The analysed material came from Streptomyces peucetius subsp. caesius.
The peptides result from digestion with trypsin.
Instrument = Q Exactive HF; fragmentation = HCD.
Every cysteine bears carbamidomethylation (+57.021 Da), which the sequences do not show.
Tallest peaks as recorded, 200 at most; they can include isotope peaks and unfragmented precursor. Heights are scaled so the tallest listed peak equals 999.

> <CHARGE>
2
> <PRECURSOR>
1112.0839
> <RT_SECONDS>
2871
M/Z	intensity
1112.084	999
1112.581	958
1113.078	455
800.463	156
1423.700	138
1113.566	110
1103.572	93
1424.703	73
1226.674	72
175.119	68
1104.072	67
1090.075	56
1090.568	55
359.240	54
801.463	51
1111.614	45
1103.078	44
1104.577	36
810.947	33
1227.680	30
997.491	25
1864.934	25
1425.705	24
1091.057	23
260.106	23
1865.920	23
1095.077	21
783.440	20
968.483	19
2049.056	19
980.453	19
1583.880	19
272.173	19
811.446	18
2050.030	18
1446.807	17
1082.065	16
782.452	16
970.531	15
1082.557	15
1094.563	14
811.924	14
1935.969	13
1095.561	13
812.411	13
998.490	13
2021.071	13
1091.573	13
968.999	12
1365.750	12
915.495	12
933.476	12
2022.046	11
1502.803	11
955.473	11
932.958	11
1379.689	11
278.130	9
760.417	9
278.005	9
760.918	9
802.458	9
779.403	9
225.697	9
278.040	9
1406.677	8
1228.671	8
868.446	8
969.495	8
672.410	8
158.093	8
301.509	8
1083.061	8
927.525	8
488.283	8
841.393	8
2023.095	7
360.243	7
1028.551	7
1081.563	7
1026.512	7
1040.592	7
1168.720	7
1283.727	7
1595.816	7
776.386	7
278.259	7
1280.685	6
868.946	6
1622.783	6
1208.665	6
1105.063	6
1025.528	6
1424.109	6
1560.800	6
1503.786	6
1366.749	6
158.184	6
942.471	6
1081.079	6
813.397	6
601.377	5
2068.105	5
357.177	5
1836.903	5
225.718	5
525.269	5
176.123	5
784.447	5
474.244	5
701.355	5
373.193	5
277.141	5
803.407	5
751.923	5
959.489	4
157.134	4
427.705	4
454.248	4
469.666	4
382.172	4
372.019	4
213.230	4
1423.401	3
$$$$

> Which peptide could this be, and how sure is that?
1) MQLTETHRPTLDQALEAIR	0.99

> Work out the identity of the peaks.
158.09 y1-NH3 | 175.12 y1 | 176.12 y1 isotope | 260.11 b2 | 357.18 internal LDQ | 359.24 y3 | 360.24 y3 isotope | 373.19 b3 | 474.24 b4 | 488.28 y4 | 601.38 y5 | 672.41 y6 | 751.92 y13-NH3 2+ | 760.42 y13 2+ | 760.92 y13 2+ isotope | 776.39 b13 2+ | 782.45 y7-H2O | 783.44 y7-NH3 | 784.45 y7-NH3 isotope | 800.46 y7 | 801.46 y7 isotope | 810.95 y14 2+ | 811.45 y14 2+ isotope | 813.40 a7 | 841.39 b7 | 868.45 b15 2+ | 868.95 b15 2+ isotope | 915.50 y8 | 932.96 b16 2+ | 959.49 b17-H2O 2+ | 968.48 b17 2+ | 969.50 a8 | 980.45 b8-NH3 | 997.49 b8 | 998.49 b8 isotope | 1094.56 b9 | 1095.56 b9 isotope | 1103.08 precursor-H2O 2+ | 1103.57 precursor-NH3 2+ | 1104.07 precursor-NH3 2+ isotope | 1104.58 precursor-NH3 2+ 2nd isotope | 1112.08 precursor 2+ | 1112.58 precursor 2+ isotope | 1113.08 precursor 2+ 2nd isotope | 1208.67 y11-H2O | 1226.67 y11 | 1227.68 y11 isotope | 1365.75 y12-NH3 | 1366.75 y12-NH3 isotope | 1406.68 b12-NH3 | 1423.70 b12 | 1424.70 b12 isotope | 1425.71 b12 2nd isotope | 1502.80 y13-NH3 | 1622.78 b14 | 1864.93 b16 | 1935.97 b17 | 2049.06 b18

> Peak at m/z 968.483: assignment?
m/z 968.483 = b17 2+; the first 17 residues (MQLTETHRPTLDQALEA), charge 2+.

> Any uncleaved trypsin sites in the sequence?
There are none.

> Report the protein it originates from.
Phenylacetic acid degradation protein PaaN (paaN, A0ABY6I8R2), residues 1 to 19.